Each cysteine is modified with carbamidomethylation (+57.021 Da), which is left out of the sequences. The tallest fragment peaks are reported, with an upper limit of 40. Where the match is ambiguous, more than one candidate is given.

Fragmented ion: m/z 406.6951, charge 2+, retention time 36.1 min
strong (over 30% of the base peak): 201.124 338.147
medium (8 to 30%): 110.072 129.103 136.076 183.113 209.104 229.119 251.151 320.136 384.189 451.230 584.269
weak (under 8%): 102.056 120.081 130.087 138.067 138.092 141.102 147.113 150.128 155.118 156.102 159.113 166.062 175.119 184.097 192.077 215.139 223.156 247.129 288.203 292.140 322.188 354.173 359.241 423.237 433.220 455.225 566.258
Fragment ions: immonium E 102.056 | immonium H 110.072 | a2 201.124 | int. AH 209.104 | int. HI-CO 223.156 | b2 229.119 | y2 247.129 | int. HI 251.151 | int. EAH-H2O 320.136 | int. AHI 322.188 | int. EAH 338.147 | y3 384.189 | int. LEAH 451.230 | y4 455.225 | b5 566.258 | y5 584.269
Possible sequences:
1) DLEAHID, probability 0.95
Modified residues: none | Formula: C34H53N9O14 | Precursor error: +5.5 ppm | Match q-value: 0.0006 | Species: Homo sapiens | Neutral mass: 811.376 Da

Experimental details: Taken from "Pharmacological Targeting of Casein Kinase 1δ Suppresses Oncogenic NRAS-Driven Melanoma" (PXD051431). The sample under study is from Homo sapiens. The study asks how oncogenic NRAS Q61 mutants are stabilised in melanoma and identifies CK1δ and the deubiquitinase USP46 as regulators. Tandem affinity purification coupled to mass spectrometry was used to find interactors of FLAG-S-tagged NRAS Q61R and USP46, compared with an empty vector control, in melanoma cells. The digestion used trypsin. Instrument = Q Exactive; fragmentation = HCD.